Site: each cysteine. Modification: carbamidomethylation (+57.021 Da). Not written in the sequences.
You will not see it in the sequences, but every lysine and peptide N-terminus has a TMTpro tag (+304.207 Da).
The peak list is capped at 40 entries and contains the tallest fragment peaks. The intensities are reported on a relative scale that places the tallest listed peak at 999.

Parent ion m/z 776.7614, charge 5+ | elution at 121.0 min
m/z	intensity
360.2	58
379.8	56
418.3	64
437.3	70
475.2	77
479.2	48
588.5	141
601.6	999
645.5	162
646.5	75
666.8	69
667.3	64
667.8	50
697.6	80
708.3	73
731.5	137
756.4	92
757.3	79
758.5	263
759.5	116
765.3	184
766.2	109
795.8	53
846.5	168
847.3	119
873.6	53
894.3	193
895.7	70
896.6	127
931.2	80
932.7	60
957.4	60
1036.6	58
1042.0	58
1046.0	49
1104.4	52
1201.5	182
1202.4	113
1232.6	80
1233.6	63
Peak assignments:
- y6, 708.3
- y7, 765.3
- y8, 894.3
- y10, 1104.4
- y11, 1201.5
- y11(2+), 601.6
- y12(2+), 666.8
- y13(2+), 731.5
- y14(2+), 795.8
- y15(2+), 846.5
- b1, 418.3
- b2, 475.2
- b3, 588.5
- b4, 645.5
- b5, 758.5
- b6, 873.6
- b9, 1232.6
- b18-H2O(2+), 1036.6
- b4 M+1, 646.5
- b5 M+1, 759.5
- y7 M+1, 766.2
- y11 M+1, 1202.4
- b9 M+1, 1233.6
Leading candidate: LGLGIDEDDPTVDDTSAAVTEEMPPLEGDDDTSR, firm
Modified residues: only the fixed ones
Calculated monoisotopic mass: 3878.7700 Da
Precursor error: +0.2 ppm
Explained intensity: 74%
Bonds covered: 16 of 33
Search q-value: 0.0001
Protein match: Heat shock protein HSP 90-alpha (Hsp90aa1, P07901)
Residues: 695-728
Precursor neutral mass: 3878.771 Da
Order not shown by the fragments: E7-D9, P10-V19, P25-L26, D29-R34

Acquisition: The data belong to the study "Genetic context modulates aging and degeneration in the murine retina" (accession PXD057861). Species: Mus musculus. Recorded for this sample: material: retina; mixed conditions: nine mouse strains at 4, 12 and 18 months, both sexes, plus pooled carrier channel. The digest was prepared with trypsin. The measurements used Orbitrap Eclipse as the mass spectrometer and CID for fragmentation. Fragment masses are of low resolution, good to about 0.5 m/z.